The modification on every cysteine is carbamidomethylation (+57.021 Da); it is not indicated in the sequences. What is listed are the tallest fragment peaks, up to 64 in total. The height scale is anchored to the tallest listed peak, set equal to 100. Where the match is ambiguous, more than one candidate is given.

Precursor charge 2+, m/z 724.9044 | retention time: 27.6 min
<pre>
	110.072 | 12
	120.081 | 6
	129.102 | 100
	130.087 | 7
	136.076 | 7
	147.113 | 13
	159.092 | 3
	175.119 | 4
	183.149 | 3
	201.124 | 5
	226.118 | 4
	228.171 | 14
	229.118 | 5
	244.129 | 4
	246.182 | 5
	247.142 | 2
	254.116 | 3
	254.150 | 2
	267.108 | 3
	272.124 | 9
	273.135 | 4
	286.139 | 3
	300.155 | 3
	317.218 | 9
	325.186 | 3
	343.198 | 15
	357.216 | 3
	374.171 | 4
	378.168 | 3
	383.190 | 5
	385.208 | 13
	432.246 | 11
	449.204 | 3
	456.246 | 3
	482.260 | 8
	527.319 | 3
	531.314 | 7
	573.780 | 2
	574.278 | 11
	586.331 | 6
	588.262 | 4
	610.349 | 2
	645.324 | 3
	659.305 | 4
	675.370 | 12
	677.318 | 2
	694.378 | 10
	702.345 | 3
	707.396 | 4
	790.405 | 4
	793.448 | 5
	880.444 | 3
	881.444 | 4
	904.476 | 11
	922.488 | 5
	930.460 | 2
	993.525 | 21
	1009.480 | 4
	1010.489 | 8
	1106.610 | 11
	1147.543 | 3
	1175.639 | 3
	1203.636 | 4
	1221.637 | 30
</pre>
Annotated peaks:
147.113 → y1 +K
246.182 → y2 +V
317.218 → y3 +A
432.246 → y4 +D
531.314 → y5 +V
694.378 → y6 +Y
793.448 → y7 +V
922.488 → y8 +T[+27.9949]
993.525 → y9 +A
1106.610 → y10 +L
1221.637 → y11 +D
675.370 → y12^2 +K
228.171 → b2 +VK
343.198 → b3 +D
527.319 → b5 +LA
1203.636 → b11
129.102 → y1-H2O
130.087 → y1-NH3
904.476 → y8-H2O
325.186 → b3-H2O
1175.639 → a11
201.124 → internal DL-CO
229.118 → internal DL
244.129 → internal KD
286.139 → internal VDA
300.155 → internal DLA
357.216 → internal KDL
378.168 → internal YVD
385.208 → internal VDAV
449.204 → internal YVDA
136.076 → imm Y
First choice: VKDLAT[+27.9949]VYVDAVK, high
Chemical formula: C66H109N15O21 | Theoretical neutral mass: 1447.7922 Da | Precursor error: +1.4 ppm | Bonds covered: 12 of 12 | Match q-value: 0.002 | Neutral mass: 1447.794 Da | Residues whose order the peaks leave open: none

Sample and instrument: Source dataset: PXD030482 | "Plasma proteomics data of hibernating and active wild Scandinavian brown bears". The sample was prepared from Ursus arctos arctos. EDTA plasma denatured with deoxycholate, reduced, alkylated, 50K MWCO filtration, permeate trypsin digested, StageTip desalted; nanoLC (C18, 60 min gradient) Q Exactive HF, data-dependent top-20 HCD, positive mode. Sample conditions: material: blood plasma (EDTA); extract: 50K MWCO filter permeate. Proteolysis: trypsin. MS/MS on Q Exactive HF, fragmentation by HCD.